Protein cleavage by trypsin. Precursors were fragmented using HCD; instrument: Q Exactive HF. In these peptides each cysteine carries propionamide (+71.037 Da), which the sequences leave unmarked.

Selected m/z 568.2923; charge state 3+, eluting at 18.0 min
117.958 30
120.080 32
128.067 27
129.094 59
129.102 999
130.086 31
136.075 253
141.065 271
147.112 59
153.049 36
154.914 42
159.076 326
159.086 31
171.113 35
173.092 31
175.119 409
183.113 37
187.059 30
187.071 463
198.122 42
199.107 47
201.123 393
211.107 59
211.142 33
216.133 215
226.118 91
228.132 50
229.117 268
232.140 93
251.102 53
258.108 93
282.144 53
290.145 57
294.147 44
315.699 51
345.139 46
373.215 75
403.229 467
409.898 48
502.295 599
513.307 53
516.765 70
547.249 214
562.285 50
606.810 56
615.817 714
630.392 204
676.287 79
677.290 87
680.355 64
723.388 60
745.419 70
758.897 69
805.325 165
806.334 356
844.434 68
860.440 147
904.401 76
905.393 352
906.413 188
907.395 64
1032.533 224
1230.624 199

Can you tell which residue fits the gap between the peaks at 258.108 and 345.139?
A difference of 87.031 is observed; it matches serine (S), residue mass 87.032.

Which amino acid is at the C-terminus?
R (arginine).

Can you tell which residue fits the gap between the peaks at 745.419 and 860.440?
The peaks are 115.021 apart, matching aspartate (D) with residue mass 115.027.

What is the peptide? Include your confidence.
1. GEASKPTTADN[Deamidated]KVIDR	near certain, 99%

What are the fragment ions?
a2 at 159.08, internal PT-CO at 171.11, internal TA at 173.09, y1 at 175.12, b2 at 187.07, internal SK-H2O at 198.12, internal PT at 199.11, internal ID-CO at 201.12, internal SK at 216.13, internal ID at 229.12, b3 at 258.11, y2 at 290.15, y5^2 at 315.70, b4 at 345.14, y6^2 at 373.22, y3 at 403.23, y4 at 502.30, y9^2 at 516.77, p-H2O^3 at 562.29, y11-H2O^2 at 606.81, y11^2 at 615.82, y5 at 630.39, y13^2 at 723.39, y6 at 745.42, y14^2 at 758.90, y7 at 860.44, y9 at 1032.53, y11 at 1230.62

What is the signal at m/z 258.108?
m/z 258.108 is due to b3, that is, the first 3 residues (GEA), charge 1+.

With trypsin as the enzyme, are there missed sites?
The chain stayed uncut after K12, which makes 1.

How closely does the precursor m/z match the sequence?
The error is +1.0 ppm, given a calculated m/z of 568.2917.

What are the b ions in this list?
b2, b3 and b4.